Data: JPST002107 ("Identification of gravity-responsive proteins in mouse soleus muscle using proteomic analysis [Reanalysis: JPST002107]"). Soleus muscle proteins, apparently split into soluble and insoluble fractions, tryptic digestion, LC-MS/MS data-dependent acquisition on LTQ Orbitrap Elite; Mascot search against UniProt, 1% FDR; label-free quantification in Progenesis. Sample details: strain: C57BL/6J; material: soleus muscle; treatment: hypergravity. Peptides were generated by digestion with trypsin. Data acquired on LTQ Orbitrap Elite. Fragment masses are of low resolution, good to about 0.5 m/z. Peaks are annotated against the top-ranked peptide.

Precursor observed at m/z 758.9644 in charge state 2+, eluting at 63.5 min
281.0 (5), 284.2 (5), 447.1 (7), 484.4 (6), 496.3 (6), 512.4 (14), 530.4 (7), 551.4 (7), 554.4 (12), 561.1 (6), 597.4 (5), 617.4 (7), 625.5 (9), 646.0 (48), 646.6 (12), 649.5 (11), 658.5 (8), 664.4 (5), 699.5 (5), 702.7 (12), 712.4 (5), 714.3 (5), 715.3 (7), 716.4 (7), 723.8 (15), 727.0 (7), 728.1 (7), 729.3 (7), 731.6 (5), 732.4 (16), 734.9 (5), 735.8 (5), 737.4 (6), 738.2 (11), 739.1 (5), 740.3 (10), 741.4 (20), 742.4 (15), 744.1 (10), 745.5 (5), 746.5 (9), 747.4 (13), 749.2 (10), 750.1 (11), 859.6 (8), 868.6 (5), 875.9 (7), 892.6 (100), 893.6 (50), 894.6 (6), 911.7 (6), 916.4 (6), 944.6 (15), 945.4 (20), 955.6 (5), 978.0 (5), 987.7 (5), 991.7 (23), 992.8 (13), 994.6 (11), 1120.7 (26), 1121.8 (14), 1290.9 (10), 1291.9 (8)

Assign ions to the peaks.
mz,ion
284.2,b3
447.1,y7++
512.4,y4-H2O
530.4,y4
561.1,y9++
597.4,a6
625.5,b6
646.0,y11++
658.5,y5
702.7,y12++
750.1,p-H2O++
859.6,b8
892.6,y7
893.6,y7 13C
987.7,b9
991.7,y8
992.8,y8 13C
1120.7,y9
1121.8,y9 13C
1290.9,y11
1291.9,y11 13C

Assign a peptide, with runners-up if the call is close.
LIGIEVPHKLLER
How sure: near certain